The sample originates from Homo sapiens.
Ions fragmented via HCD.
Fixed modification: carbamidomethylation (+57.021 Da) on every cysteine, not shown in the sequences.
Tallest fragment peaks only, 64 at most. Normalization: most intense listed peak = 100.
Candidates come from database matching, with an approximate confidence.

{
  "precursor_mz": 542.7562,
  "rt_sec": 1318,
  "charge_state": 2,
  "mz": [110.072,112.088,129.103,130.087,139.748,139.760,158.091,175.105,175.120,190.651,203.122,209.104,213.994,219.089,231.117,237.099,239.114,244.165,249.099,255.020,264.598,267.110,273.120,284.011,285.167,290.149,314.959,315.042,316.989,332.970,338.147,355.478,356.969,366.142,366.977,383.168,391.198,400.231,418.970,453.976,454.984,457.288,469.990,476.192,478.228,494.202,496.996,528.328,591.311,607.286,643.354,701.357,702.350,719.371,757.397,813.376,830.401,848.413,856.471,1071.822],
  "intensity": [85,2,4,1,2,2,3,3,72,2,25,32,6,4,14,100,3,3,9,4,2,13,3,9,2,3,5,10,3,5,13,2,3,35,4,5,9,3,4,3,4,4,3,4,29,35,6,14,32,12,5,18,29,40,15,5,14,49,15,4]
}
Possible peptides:
- (ac)-GHEQLSTDR | very strong, 99%
Modified residues: acetylation on the N-terminus | Error: +3.1 ppm | Explained intensity: 76% | Cleavages seen: 7 of 8 | Protein: Twinkle mtDNA helicase (TWNK, Q96RR1) | Protein's organism: Homo sapiens | Order not fixed by the main ion series: G1-H2
Fragment annotation:
175.120,y1
290.149,y2
391.198,y3
478.228,y4
591.311,y5
719.371,y6
848.413,y7
237.099,b2
366.142,b3
494.202,b4
607.286,b5
158.091,y1-NH3
273.120,y2-NH3
701.357,y6-H2O
702.350,y6-NH3
830.401,y7-H2O
219.089,b2-H2O
476.192,b4-H2O
209.104,a2
338.147,a3
239.114,HE-CO internal
249.099,HE-H2O internal
267.110,HE internal
110.072,immonium H
112.088,immonium R-NH3